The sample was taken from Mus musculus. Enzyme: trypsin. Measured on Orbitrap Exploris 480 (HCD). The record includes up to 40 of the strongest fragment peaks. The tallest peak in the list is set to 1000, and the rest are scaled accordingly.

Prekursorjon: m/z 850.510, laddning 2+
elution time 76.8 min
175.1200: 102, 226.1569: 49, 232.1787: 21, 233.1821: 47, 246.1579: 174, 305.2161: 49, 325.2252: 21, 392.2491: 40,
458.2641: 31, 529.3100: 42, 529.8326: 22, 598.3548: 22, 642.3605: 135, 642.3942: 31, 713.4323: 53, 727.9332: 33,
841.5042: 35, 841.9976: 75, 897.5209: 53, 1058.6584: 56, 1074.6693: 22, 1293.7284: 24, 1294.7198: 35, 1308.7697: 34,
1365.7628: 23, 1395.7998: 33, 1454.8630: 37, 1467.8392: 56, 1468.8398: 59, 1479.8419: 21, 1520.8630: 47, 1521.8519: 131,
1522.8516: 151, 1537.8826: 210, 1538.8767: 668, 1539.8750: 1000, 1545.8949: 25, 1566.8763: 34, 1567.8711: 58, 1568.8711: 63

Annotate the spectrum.
y1 175.1200, y2 246.1579, y6 642.3605, y7 1074.6693, y9 1308.7697, b1 392.2491, b4 1058.6584, b8 1454.8630, b8++ 727.9332, a3 598.3548, precursor-H2O++ 841.5042, precursor-NH3++ 841.9976, intact tag 305.2161

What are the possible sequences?
(tmtpro)-SSFK(tmtpro)PGLEAR (confidence 99%)